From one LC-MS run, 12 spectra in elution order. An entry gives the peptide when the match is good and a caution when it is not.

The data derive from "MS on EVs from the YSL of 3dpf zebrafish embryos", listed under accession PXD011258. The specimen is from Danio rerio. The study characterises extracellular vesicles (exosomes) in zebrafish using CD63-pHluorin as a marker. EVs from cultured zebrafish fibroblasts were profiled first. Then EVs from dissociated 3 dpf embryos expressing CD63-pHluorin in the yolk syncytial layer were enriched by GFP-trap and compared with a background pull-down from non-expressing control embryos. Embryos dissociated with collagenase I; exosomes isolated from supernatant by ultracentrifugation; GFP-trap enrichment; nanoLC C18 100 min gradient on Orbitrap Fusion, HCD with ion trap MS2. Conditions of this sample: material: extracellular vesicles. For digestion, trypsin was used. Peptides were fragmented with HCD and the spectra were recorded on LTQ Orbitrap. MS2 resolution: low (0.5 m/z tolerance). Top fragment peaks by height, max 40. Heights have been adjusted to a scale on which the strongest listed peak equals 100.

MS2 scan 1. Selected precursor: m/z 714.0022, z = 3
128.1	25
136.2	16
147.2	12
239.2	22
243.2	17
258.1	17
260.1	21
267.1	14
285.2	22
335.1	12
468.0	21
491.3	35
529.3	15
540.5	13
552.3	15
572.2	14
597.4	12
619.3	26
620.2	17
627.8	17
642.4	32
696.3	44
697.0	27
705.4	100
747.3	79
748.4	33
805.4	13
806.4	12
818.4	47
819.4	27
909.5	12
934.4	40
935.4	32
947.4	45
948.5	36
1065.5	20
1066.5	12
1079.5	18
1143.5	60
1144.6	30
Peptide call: K[+57.0215]TQNIYEMQEAGAQGVC[+57.0215]R (0.40); [+57.0215]-KTQNIYEMQEAGAQGVC[+57.0215]R (0.25)
The site of the modification is ambiguous.
Observed mass: 2138.985 Da
Fragment assignments, assuming the first:
  747.3 y7
  818.4 y8
  947.4 y9
  934.4 b7
  491.3 y4
  748.4 y7+i
  642.4 b5
  819.4 y8+i
  619.3 y5
  468.0 b7^2
  1065.5 b8
  136.2 Y immonium
  529.3 b4
  805.4 b6
  1066.5 b8+i
  335.1 y2
  597.4 b9^2

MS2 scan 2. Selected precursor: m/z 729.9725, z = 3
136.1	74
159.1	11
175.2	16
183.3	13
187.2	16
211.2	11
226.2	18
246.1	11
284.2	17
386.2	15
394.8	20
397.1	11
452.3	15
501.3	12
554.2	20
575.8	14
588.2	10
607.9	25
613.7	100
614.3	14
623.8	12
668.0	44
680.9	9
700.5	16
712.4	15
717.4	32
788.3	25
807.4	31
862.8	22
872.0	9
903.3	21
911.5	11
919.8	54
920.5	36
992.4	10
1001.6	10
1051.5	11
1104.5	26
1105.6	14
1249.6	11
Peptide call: GEYPQC[+57.0215]DSFGGSN[+0.9840]AYHIER (0.99)
Chemical formula: C93H130N26O34S | Error: -0.3 ppm | Observed mass: 2186.896 Da
Fragment assignments:
  613.7 y16^3
  136.1 Y immonium
  919.8 y16^2
  668.0 y17^3
  717.4 y5
  807.4 y14^2
  1104.5 y10
  788.3 y6
  903.3 y7
  554.2 y4
  394.8 y6^2
  175.2 y1
  187.2 b2
  452.3 y7^2
  1105.6 y10+i
  159.1 a2
  1001.6 y17^2
  992.4 y17-H2O^2

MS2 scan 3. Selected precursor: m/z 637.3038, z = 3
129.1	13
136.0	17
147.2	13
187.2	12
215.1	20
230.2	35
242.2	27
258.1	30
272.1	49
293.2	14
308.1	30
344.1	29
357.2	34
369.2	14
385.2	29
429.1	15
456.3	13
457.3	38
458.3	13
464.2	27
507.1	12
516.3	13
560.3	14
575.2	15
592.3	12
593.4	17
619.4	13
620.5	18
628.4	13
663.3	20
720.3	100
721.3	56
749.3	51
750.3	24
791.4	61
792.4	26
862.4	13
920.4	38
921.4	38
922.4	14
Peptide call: TQNIYELQEAGAQ[+0.9840]GVC[+57.0215]K (0.35)
Observed mass: 1908.890 Da
Fragment assignments:
  720.3 y7
  791.4 y8
  721.3 y7+i
  749.3 b6
  920.4 y9
  457.3 b4
  230.2 b2
  344.1 b3
  792.4 y8+i
  750.3 b6+i
  663.3 y6
  136.0 Y immonium
  575.2 y5-NH3
  560.3 b9^2
  147.2 y1
  862.4 b7
  129.1 y1-H2O
  458.3 b4+i
  592.3 y5

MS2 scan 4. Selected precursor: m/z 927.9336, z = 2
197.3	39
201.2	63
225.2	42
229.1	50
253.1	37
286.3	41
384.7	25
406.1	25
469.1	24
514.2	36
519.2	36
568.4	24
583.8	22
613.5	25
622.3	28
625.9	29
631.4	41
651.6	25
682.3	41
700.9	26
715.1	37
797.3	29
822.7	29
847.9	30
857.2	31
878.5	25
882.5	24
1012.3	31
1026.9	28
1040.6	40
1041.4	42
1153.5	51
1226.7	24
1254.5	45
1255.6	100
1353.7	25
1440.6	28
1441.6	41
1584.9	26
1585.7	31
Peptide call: VEGESVTLDQYDIS[+27.9949]GSK (0.45); VEGESVTLDQYDISGS[+27.9949]K (0.45)
The site of the modification is ambiguous.
Observed mass: 1853.853 Da
Fragment assignments, assuming the first:
  201.2 a2
  1153.5 y10
  229.1 b2
  1254.5 y11
  1041.4 b10-NH3
  286.3 b3
  1040.6 y9
  519.2 y5
  797.3 y7
  1440.6 y13
  878.5 y16^2
  1353.7 y12
  406.1 y4
  568.4 y10-H2O^2

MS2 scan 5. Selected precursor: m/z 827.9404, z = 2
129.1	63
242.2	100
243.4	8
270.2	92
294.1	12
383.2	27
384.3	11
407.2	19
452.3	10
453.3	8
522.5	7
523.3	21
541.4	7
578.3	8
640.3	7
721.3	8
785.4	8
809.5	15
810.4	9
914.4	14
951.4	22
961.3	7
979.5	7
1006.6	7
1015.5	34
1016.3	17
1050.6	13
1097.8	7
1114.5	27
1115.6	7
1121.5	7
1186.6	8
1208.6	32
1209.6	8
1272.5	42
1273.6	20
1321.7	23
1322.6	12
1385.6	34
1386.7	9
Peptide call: [+57.0215]-VLLSAVTENTYLM[+15.9949]K (0.65)
Observed mass: 1653.866 Da
Fragment assignments:
  242.2 a2
  270.2 b2
  129.1 a1
  1272.5 y11
  1015.5 y8
  1385.6 y12
  1114.5 y9
  383.2 b3
  523.3 b5-H2O
  1273.6 y11+i
  407.2 y3
  1016.3 y8+i
  914.4 y7
  294.1 y2
  452.3 b4-H2O
  1386.7 y12+i
  785.4 y6
  541.4 b5
  640.3 b6
  1115.6 y9+i

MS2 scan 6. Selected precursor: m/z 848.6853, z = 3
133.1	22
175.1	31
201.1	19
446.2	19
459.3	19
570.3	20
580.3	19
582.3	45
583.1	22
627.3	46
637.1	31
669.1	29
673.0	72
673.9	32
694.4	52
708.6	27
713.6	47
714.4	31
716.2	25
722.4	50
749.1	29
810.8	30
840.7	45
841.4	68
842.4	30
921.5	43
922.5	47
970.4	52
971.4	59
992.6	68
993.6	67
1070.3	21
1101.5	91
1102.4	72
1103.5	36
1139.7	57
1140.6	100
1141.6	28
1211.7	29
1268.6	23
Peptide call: unidentified
Observed mass: 2543.034 Da

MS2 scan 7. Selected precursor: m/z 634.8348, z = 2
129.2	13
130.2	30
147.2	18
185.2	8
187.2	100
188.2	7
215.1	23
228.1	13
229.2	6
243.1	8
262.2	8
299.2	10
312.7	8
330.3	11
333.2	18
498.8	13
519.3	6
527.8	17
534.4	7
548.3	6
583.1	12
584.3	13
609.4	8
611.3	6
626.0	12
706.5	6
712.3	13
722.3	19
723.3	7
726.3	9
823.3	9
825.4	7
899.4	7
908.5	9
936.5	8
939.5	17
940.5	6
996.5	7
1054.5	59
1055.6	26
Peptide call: TLDNLEHLWK (0.99)
Chemical formula: C58H89N15O17 | Error: -0.8 ppm | Observed mass: 1267.655 Da
Fragment assignments:
  187.2 a2
  1054.5 y8
  130.2 y1-NH3
  1055.6 y8+i
  215.1 b2
  147.2 y1
  333.2 y2
  527.8 y8^2
  939.5 y7
  712.3 y5
  584.3 y9^2
  626.0 precursor-H2O^2
  330.3 b3
  908.5 a8
  823.3 b7
  936.5 b8
  825.4 y6
  940.5 y7+i

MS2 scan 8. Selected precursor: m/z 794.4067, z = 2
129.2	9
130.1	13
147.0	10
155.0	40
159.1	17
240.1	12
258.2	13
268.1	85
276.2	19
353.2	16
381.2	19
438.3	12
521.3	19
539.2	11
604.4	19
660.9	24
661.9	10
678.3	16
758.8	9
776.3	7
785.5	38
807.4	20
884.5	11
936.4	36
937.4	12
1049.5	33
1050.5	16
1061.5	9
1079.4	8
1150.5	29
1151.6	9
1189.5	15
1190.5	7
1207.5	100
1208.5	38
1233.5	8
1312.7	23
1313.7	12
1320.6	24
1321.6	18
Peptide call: [+26.0157]-AGLLGTLEEMRDEK (0.85)
Error: +0.9 ppm | Observed mass: 1586.799 Da
Fragment assignments:
  1207.5 y10
  268.1 b3
  155.0 b2
  785.5 precursor-H2O^2
  1208.5 y10+i
  936.4 y7
  1049.5 y8
  1150.5 y9
  660.9 y11^2
  1320.6 y11
  1312.7 b12
  807.4 y6
  276.2 y2
  381.2 b4
  604.4 y10^2
  521.3 b6-H2O
  1321.6 y11+i
  678.3 y5
  353.2 a4
  1050.5 y8+i
  1189.5 y10-H2O
  130.1 y1-NH3
  258.2 y2-H2O
  1313.7 b12+i
  438.3 b5
  240.1 a3
  937.4 y7+i
  539.2 b6
  147.0 y1
  1151.6 y9+i
  129.2 y1-H2O

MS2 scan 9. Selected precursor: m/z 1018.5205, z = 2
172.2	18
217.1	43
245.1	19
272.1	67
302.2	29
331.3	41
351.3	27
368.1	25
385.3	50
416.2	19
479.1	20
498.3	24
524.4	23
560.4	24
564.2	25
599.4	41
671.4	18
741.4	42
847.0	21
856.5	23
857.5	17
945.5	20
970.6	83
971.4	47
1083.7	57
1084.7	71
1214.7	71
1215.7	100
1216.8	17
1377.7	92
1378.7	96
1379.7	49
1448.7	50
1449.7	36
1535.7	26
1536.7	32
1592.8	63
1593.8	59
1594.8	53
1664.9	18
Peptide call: MIGAAGSAYMINDAATILPR (0.99)
Chemical formula: C88H146N24O27S2 | Error: +1.7 ppm | Observed mass: 2035.026 Da
Fragment assignments:
  1378.7 y12+i
  1377.7 y12
  970.6 y9
  1214.7 y11
  272.1 y2
  1592.8 y15
  1593.8 y15+i
  1083.7 y10
  385.3 y3
  1448.7 y13
  971.4 y9+i
  217.1 a2
  741.4 y7
  599.4 y5
  1449.7 y13+i
  302.2 b3
  1535.7 y14
  368.1 y3-NH3
  498.3 y4
  560.4 a7
  856.5 y8
  245.1 b2
  416.2 a5

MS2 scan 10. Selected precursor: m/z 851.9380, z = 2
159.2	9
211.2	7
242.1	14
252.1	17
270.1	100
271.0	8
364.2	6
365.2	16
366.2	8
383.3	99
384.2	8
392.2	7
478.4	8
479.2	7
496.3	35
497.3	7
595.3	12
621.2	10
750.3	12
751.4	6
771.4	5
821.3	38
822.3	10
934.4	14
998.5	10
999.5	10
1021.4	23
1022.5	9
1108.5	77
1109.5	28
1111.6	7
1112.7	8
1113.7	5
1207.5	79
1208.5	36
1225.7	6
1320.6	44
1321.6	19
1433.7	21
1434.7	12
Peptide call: [+42.0106]-VQLIVSSIAENDNMK (0.60)
Observed mass: 1701.861 Da
Fragment assignments:
  270.1 b2
  383.3 b3
  1207.5 y11
  1108.5 y10
  1320.6 y12
  821.3 y7
  1208.5 y11+i
  496.3 b4
  1109.5 y10+i
  1021.4 y9
  1433.7 y13
  1321.6 y12+i
  252.1 b2-H2O
  365.2 b3-H2O
  242.1 a2
  934.4 y8
  595.3 b5
  1434.7 y13+i
  750.3 y6
  621.2 y5
  822.3 y7+i
  1022.5 y9+i
  384.2 b3+i
  478.4 b4-H2O
  392.2 y3
  497.3 b4+i

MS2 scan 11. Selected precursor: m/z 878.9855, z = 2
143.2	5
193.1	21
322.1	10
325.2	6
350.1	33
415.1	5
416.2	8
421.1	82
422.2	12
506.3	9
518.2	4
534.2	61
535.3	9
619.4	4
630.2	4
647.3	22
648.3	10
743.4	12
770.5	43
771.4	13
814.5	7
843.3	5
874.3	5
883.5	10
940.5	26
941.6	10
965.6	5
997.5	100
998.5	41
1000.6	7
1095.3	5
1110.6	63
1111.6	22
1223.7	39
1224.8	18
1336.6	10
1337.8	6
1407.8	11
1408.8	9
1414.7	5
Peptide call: [+57.0215]-YEALLLGGLPQEGLAR (0.55); YE[+57.0215]ALLLGGLPQEGLAR (0.15)
The site of the modification is ambiguous.
Observed mass: 1755.956 Da
Fragment assignments, assuming the first:
  997.5 y10
  421.1 b3
  1110.6 y11
  534.2 b4
  770.5 y7
  998.5 y10+i
  1223.7 y12
  350.1 b2
  940.5 y9
  1111.6 y11+i
  647.3 b5
  193.1 a1
  1224.8 y12+i
  771.4 y7+i
  743.4 b6-NH3
  422.2 b3+i
  1407.8 y14
  941.6 y9+i
  322.1 a2
  1336.6 y13
  648.3 b5+i
  883.5 y8
  535.3 b4+i
  506.3 a4
  1408.8 y14+i
  416.2 y4
  1337.8 y13+i
  874.3 b8
  619.4 a5
  630.2 b5-NH3

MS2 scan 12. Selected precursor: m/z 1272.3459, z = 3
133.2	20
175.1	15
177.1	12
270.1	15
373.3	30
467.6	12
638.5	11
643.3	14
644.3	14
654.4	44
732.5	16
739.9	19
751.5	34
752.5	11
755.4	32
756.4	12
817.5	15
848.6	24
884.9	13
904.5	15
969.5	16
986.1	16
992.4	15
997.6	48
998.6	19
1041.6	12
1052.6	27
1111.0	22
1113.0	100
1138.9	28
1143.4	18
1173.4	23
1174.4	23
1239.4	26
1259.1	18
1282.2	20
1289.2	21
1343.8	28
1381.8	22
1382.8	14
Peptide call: ILPTAVGVPMEFSWYTAAVAAASVNVQATITPALPEK via the M+1 peak (0.60)
Observed mass: 3814.016 Da (M+1 peak)
Fragment assignments:
  654.4 y6
  751.5 b8
  755.4 y7
  373.3 y3
  848.6 b9
  1381.8 y13
  969.5 y9
  1382.8 y13+i
  756.4 y7+i
  752.5 b8+i